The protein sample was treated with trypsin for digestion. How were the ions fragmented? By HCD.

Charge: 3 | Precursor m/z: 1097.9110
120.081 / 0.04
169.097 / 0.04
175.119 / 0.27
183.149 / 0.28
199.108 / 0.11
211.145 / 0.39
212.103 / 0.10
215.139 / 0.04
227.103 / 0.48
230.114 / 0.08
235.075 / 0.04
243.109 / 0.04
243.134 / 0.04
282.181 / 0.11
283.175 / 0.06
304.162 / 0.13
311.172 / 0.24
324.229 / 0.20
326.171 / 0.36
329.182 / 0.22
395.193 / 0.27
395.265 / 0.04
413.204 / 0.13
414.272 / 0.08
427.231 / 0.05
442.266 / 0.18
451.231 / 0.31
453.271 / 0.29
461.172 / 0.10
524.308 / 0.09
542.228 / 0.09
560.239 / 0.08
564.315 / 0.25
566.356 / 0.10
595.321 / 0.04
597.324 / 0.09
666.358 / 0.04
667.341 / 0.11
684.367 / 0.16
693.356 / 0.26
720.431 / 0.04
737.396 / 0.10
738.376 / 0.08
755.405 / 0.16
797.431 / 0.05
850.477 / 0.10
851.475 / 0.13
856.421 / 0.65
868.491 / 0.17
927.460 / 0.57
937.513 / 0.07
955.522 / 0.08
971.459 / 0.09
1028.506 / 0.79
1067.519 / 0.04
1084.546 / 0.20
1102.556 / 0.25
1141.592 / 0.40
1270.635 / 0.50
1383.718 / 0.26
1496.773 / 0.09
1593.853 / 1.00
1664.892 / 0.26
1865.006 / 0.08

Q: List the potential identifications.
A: AASVINQALSM[Oxidation]PEVSIAPLLELTAYEIFER
P(correct): 0.99

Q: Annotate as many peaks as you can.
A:
- 120.081: immonium F
- 169.097: internal AP
- 175.119: y1
- 183.149: internal PL-CO
- 199.108: internal PE-CO
- 211.145: internal PL
- 212.103: b3-H2O
- 215.139: internal LT
- 227.103: internal PE
- 230.114: b3
- 235.075: internal SM[Oxidation]
- 243.109: internal NQ
- 243.134: internal LE
- 282.181: internal IAP
- 304.162: y2
- 311.172: b4-H2O
- 324.229: internal PLL
- 326.171: internal PEV
- 329.182: b4
- 395.265: internal IAPL
- 413.204: internal PEVS
- 414.272: a5
- 427.231: internal INQA
- 442.266: b5
- 451.231: y3
- 453.271: internal PLLE
- 461.172: internal SM[Oxidation]PE
- 564.315: y4
- 566.356: internal PLLEL
- 597.324: internal PEVSIA
- 666.358: b7-H2O
- 667.341: b7-NH3
- 684.367: b7
- 693.356: y5
- 737.396: b8-H2O
- 738.376: b8-NH3
- 755.405: b8
- 797.431: y13++
- 850.477: b9-H2O
- 856.421: y6
- 868.491: b9
- 927.460: y7
- 937.513: b10-H2O
- 955.522: b10
- 1028.506: y8
- 1084.546: b11-H2O
- 1102.556: b11
- 1141.592: y9
- 1270.635: y10
- 1383.718: y11
- 1593.853: y13
- 1664.892: y14
- 1865.006: y16